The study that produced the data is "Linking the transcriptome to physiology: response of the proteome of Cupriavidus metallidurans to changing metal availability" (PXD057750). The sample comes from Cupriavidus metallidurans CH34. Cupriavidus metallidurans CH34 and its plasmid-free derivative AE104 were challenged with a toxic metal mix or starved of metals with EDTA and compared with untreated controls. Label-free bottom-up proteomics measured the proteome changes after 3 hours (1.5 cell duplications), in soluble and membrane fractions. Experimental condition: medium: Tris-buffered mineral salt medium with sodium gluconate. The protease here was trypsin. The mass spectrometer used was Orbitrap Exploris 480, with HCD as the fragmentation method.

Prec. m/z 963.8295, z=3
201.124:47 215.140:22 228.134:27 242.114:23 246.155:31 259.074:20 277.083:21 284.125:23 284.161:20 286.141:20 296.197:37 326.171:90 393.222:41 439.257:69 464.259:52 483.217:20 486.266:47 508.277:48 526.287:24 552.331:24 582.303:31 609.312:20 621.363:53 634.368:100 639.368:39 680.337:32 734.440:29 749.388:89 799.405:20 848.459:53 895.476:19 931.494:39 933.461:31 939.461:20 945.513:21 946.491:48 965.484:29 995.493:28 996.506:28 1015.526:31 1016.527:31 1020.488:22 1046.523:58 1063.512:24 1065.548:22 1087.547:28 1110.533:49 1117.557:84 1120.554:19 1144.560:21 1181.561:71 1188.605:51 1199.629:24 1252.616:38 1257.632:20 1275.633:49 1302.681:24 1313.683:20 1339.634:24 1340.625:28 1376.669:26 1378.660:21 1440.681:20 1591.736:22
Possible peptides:
1. LSLPVELPSVAGAGSATSAADM(+15.99)VDGLAFAR (prob. 0.90)
Calculated mass: 2888.4590 Da; Mass error: +2.7 ppm; Explained intensity: 59%; Bond coverage: 14 of 29; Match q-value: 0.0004; Taxon: Cupriavidus metallidurans; Neutral mass: 2888.467 Da; Residues whose order the peaks leave open: L1-S2, L3-E6, L7-A16, G25-L26, A29-R30
Annotated peaks: 201.124 b2 | 228.134 int VAG | 246.155 y2 | 284.161 int PSV | 286.141 int DGL | 296.197 b3-H2O | 326.171 int PVE | 393.222 y3 | 439.257 int LPVE | 464.259 y4 | 621.363 b6-H2O | 634.368 y6 | 639.368 b6 | 734.440 b7-H2O | 749.388 y7 | 848.459 y8 | 931.494 y9-CH4SO | 995.493 y9 | 1046.523 y10-CH4SO | 1110.533 y10 | 1117.557 y24-NH3++ | 1181.561 y11 | 1188.605 y12-CH4SO | 1252.616 y12 | 1275.633 y13-CH4SO | 1339.634 y13 | 1376.669 y14-CH4SO | 1440.681 y14